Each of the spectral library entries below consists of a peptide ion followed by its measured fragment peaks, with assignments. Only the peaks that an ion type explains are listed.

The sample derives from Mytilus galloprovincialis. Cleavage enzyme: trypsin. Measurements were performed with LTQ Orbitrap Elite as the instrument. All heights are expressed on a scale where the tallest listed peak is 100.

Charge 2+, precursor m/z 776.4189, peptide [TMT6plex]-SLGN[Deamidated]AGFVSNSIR
```text
120.080: 27.5% = imm(F)
158.092: 8.2% = y1-NH3
175.118: 37.3% = y1
230.170: 63.8% = intact tag
271.176: 8.3% = y2-NH3
276.133: 6.8% = int. AGF
289.207: 22.0% = a1
317.202: 41.2% = b1
402.290: 10.4% = a2
430.285: 11.5% = b2
472.250: 7.5% = y4-NH3
487.307: 10.5% = b3
602.333: 47.9% = b4
673.371: 10.8% = b5
730.391: 36.3% = b6
849.465: 14.8% = a7
877.460: 34.7% = b7
950.503: 100.0% = y9
1065.527: 12.7% = y10
1122.553: 12.8% = y11
1551.825: 15.6% = precursor
```
Probability: 99%

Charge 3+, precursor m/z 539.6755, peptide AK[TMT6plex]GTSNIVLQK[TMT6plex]
```text
159.077: 5.0% = int. GT
202.082: 14.1% = int. SN
230.170: 100.0% = intact tag
376.276: 74.3% = y1
429.302: 31.4% = b2
486.324: 18.7% = b3
487.307: 22.1% = y2-NH3
498.323: 6.5% = int. K[TMT6plex]GT-H2O
504.335: 86.7% = y2
516.331: 5.9% = int. K[TMT6plex]GT
559.376: 7.2% = a4
587.371: 16.2% = b4
617.418: 93.1% = y3
646.410: 5.7% = a5
656.396: 6.1% = b5-H2O
674.402: 17.4% = b5
716.486: 44.1% = y4
760.453: 13.2% = a6
788.447: 73.1% = b6
873.533: 8.4% = a7
901.533: 16.5% = b7
```
Probability: 99%

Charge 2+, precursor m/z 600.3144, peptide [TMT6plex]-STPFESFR
```text
102.054: 14.7% = imm(E)
120.080: 78.7% = imm(F)
158.092: 25.6% = y1-NH3
175.118: 80.6% = y1
230.170: 100.0% = intact tag
289.207: 16.8% = a1
305.160: 24.8% = y2-NH3
317.201: 46.2% = b1
322.186: 17.7% = y2
374.169: 38.7% = int. PFE
390.254: 26.8% = a2
409.218: 44.1% = y3
418.249: 99.0% = b2
461.201: 16.2% = int. PFES
634.374: 24.6% = a4
662.370: 41.9% = b4
763.415: 18.1% = a5
765.353: 28.7% = y6-NH3
782.380: 46.3% = y6
791.411: 36.4% = b5
878.444: 14.1% = b6
1199.624: 32.3% = precursor
```
Probability: 99%

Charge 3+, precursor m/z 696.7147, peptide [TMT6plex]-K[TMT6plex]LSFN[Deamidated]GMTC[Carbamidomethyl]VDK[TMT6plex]
```text
230.168: 100.0% = intact tag
376.273: 54.1% = y1
491.299: 32.8% = y2
553.830: 11.3% = b6++
587.423: 23.6% = b1
590.367: 22.5% = y3
750.394: 20.9% = y4
759.545: 13.4% = a3
787.533: 28.8% = b3
851.442: 16.4% = y5
1039.504: 32.6% = y7
1049.630: 52.3% = b5
1106.639: 7.3% = b6
1154.523: 12.3% = y8
```
Probability: 99%

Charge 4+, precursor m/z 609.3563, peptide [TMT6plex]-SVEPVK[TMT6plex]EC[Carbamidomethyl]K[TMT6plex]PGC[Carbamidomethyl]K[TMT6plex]
```text
230.171: 100.0% = intact tag
289.208: 6.5% = a1
317.203: 19.6% = b1
376.276: 13.4% = y1
388.276: 7.9% = a2
416.271: 15.2% = b2
517.318: 11.8% = a3
545.314: 36.1% = b3
593.327: 8.0% = y3
690.381: 59.6% = y4
741.432: 7.7% = b5
1890.083: 11.8% = y10
```
Probability: 99%

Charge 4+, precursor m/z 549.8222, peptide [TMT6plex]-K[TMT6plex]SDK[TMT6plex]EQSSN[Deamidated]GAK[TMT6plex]
```text
230.171: 100.0% = intact tag
376.275: 38.0% = y1
447.312: 8.2% = y2
504.334: 63.1% = y3
619.363: 23.0% = y4
704.389: 8.2% = y9++
706.393: 21.2% = y5
789.491: 46.1% = b3
793.425: 18.2% = y6
805.419: 9.7% = y11++
1403.842: 17.1% = b6
1692.926: 20.0% = b9
```
Probability: 99%